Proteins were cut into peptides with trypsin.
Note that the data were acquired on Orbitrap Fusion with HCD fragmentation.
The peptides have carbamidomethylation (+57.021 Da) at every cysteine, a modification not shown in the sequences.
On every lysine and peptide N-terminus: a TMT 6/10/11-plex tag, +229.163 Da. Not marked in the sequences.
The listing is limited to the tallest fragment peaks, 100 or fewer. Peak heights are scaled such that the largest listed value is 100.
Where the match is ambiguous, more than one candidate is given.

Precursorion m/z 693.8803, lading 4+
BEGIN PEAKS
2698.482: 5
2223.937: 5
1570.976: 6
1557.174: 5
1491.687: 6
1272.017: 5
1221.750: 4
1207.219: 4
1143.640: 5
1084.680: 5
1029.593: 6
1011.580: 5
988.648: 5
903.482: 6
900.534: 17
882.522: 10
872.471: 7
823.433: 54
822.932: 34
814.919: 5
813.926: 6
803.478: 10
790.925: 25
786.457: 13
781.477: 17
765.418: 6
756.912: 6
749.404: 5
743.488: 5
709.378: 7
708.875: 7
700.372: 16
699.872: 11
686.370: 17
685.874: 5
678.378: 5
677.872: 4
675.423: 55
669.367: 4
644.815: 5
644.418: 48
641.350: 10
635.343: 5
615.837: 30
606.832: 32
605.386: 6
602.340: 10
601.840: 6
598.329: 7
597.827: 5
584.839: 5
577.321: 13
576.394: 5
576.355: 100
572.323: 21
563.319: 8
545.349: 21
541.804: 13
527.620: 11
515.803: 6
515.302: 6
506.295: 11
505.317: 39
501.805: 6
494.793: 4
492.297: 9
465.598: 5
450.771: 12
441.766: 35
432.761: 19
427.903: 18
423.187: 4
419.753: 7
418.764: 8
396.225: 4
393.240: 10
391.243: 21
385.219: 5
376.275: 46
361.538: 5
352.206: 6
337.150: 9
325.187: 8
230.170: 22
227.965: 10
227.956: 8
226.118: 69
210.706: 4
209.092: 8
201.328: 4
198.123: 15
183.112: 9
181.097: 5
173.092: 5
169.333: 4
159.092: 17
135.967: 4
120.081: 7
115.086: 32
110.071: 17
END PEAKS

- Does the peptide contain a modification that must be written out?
  No, nothing to report.

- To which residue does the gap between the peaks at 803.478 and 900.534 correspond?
  Between the peaks lies a gap of 97.056, matching proline (P), for which the residue mass is 97.053.

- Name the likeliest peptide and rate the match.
  TTLVHTFNSWLDVEPQVAEK
Confidence: 0.99

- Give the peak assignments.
  110.071,H immonium
120.081,F immonium
159.092,W immonium
198.123,int PQ-28
226.118,int PQ
230.170,cleaved tag
325.187,int PQV
376.275,y1
391.243,b5^2
393.240,y5-18^2
396.225,int PQVA
432.761,b6-18^2
441.766,b6^2
450.771,y6^2
505.317,y2
506.295,b7-18^2
515.302,b7^2
515.803,b7^2 M+1
545.349,b3
563.319,b8-18^2
572.323,b8^2
576.355,y3
606.832,b9-18^2
615.837,b9^2
644.418,b4
675.423,y4
699.872,b10-18^2
700.372,b10-18^2 M+1
708.875,b10^2
709.378,b10^2 M+1
756.912,b11-17^2
765.418,b11^2
781.477,b5
786.457,y5-17
803.478,y5
813.926,b12-18^2
822.932,b12^2
823.433,b12^2 M+1
872.471,b13^2
882.522,b6
900.534,y6
1011.580,b7-18
1029.593,b7
1143.640,b8

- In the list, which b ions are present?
  b3, b4, b5, b6, b7, b8, b9, b10, b11, b12 and b13.

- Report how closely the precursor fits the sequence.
  The theoretical m/z is 693.8798, which gives an error of +0.8 ppm.

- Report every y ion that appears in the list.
  y1, y2, y3, y4, y5 and y6.